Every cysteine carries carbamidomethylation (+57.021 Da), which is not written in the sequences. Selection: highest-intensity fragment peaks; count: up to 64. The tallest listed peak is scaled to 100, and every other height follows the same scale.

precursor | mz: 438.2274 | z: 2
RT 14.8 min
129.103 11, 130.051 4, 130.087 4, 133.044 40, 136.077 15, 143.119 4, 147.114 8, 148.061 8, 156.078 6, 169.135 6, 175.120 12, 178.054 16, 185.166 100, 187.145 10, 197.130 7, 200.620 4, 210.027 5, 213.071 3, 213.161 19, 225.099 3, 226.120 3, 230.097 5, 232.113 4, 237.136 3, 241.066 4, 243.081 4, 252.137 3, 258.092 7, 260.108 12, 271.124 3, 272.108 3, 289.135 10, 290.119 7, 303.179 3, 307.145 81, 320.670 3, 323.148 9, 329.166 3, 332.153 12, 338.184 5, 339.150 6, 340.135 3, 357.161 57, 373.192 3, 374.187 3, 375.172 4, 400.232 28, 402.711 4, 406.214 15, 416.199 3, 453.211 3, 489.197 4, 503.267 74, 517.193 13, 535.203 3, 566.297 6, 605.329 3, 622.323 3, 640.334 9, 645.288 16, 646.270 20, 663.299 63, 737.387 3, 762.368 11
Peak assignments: 147.114: y1 +K, 307.145: y2 +C, 406.214: y3 +V, 503.267: y4 +P, 252.137: y4++, 663.299: y5 +C, 332.153: y5++, 762.368: y6 +V, 213.161: b2 +LV, 373.192: b3 +C, 129.103: y1-H2O, 130.087: y1-NH3, 289.135: y2-H2O, 290.119: y2-NH3, 646.270: y5-NH3, 185.166: a2, 169.135: int PV-CO, 197.130: int PV, 230.097: int CP-CO, 232.113: int VC-CO, 258.092: int CP, 260.108: int VC, 357.161: int VCP, 517.193: int CPVC, 133.044: C(cam) immonium
Likeliest peptide: LVCPVCK (99%)
Modified residues: only the fixed ones; Precursor error: -0.3 ppm; Share of listed intensity explained: 71%; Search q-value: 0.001; Precursor neutral mass: 874.440 Da; Residues whose order the peaks leave open: none

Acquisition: The sample was taken from Candidatus Kuenenia stuttgartensis. Proteolysis: trypsin. Peptides were fragmented with HCD and the spectra were recorded on Orbitrap Fusion.